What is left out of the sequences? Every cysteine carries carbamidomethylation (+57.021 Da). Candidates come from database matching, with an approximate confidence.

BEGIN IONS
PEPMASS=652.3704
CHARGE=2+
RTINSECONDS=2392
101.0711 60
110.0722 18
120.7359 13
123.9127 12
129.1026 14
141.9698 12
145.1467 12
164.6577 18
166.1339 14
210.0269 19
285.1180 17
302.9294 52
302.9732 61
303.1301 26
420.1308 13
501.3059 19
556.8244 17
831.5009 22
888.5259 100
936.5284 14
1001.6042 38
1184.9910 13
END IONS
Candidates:
1. SSQIGSSQLLKR - 0.90
Mods: none
Formula: C54H98N18O19
Calculated monoisotopic mass: 1302.7256 Da
Bonds covered: 3 of 11
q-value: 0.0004
From protein: KAT8 regulatory NSL complex subunit 3 (KANSL3, Q9P2N6)
Position in protein: 554-565
Interpreted peaks: y7 at 831.5009, y8 +G at 888.5259, y9 +I at 1001.6042, y9++ at 501.3059, b3 +SSQ at 303.1301, y10-NH3++ at 556.8244, b3-H2O at 285.1180, imm. Q at 101.0711

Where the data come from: Sample: Homo sapiens. Recorded for this sample: strain: HEK293; material: cells; extract: FLAG immunoprecipitation. Protease for the digest: trypsin. Run on Q Exactive HF, fragmented with HCD.